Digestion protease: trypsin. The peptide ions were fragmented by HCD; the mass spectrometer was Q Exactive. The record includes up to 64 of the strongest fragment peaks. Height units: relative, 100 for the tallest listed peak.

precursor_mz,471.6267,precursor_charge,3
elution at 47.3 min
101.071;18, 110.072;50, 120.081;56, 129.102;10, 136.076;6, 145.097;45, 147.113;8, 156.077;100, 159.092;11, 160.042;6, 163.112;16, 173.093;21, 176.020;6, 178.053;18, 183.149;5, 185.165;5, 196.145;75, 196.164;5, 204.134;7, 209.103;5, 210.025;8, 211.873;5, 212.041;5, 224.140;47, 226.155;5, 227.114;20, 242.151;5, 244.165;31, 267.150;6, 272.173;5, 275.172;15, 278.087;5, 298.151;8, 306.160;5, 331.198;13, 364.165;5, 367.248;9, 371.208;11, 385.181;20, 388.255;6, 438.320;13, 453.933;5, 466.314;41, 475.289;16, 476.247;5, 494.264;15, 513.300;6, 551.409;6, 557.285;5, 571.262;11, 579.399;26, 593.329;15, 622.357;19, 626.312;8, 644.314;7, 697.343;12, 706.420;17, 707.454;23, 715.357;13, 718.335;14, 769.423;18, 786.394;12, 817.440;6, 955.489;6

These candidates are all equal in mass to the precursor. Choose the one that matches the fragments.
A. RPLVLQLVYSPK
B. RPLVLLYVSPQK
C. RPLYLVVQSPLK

Chosen: A (RPLVLQLVYSPK). The counts of b and y ions that match are 10 for A, 5 for B and 2 for C.

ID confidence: 0.99
Assigned peaks: {"imm. Q": 101.071, "y1-H2O": 129.102, "imm. Y": 136.076, "y1": 147.113, "y2-H2O": 226.155, "y2": 244.165, "y3": 331.198, "b3": 367.248, "a4": 438.320, "b4": 466.314, "y4-H2O": 476.247, "y4": 494.264, "b5": 579.399, "y5": 593.329, "y6": 706.420, "b6": 707.454, "y7-NH3": 817.440}